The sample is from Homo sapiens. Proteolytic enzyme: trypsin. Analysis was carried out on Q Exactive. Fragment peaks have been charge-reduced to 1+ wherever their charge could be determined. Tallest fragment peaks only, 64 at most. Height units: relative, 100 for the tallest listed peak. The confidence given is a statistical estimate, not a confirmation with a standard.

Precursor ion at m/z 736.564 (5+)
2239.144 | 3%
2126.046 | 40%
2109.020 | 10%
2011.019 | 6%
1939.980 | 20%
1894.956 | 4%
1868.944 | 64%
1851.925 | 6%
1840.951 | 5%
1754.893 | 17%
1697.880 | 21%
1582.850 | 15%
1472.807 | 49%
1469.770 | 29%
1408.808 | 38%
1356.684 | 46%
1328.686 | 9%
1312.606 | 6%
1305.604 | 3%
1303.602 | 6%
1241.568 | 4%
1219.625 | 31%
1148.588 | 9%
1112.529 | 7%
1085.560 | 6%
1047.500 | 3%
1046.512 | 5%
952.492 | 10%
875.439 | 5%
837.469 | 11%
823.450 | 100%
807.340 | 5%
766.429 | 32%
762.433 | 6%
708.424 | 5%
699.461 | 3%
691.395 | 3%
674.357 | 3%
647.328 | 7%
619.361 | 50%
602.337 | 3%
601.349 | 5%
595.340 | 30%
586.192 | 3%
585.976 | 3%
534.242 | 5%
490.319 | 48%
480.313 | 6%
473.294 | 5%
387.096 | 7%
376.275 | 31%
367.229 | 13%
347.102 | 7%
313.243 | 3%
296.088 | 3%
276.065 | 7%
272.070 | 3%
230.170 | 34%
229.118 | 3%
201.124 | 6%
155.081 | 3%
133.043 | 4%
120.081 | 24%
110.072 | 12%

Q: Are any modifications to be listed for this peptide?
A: Yes. On the peptide: a TMT 6/10/11-plex tag on the N-terminus, carbamidomethylation on C23 and a TMT 6/10/11-plex tag on K29.

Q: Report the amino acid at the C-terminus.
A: Lysine, i.e. K.

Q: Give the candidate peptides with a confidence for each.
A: [+229.1629]-HIDIDPNNAHILDGNAADLQAEC[+57.0215]DAFENK[+229.1629] - very strong

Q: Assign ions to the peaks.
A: Imm-H = 110.072 | Imm-F = 120.081 | Imm-C(cam) = 133.043 | int ID-CO = 201.124 | int ID = 229.118 | intact tag = 230.170 | int C[+57.0215]D = 276.065 | int C[+57.0215]DA = 347.102 | b1 = 367.229 | y1 = 376.275 | y2-NH3 = 473.294 | b2 = 480.313 | y2 = 490.319 | int PNNAH = 534.242 | b3 = 595.340 | y3-H2O = 601.349 | y3-NH3 = 602.337 | y3 = 619.361 | b16 3+ = 647.328 | b4 = 708.424 | y4 = 766.429 | b5 = 823.450 | y5 = 837.469 | y6 = 952.492 | y7 = 1112.529 | b8 = 1148.588 | b9 = 1219.625 | y8 = 1241.568 | y9 = 1312.606 | a10 = 1328.686 | b10 = 1356.684 | b11 = 1469.770 | b12 = 1582.850 | b13 = 1697.880 | b14 = 1754.893 | a15 = 1840.951 | b15-NH3 = 1851.925 | b15 = 1868.944 | b16 = 1939.980 | b17 = 2011.019 | b18-NH3 = 2109.020 | b18 = 2126.046 | b19 = 2239.144

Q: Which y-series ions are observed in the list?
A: y1, y2, y3, y4, y5, y6, y7, y8 and y9.

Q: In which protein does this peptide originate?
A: Glucosamine-6-phosphate deaminase 2 (GNPDA2, Q8TDQ7), residues 96 to 124.

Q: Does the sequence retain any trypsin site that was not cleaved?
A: No, none.

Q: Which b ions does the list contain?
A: b1, b2, b3, b4, b5, b8, b9, b10, b11, b12, b13, b14, b15, b16, b17, b18 and b19.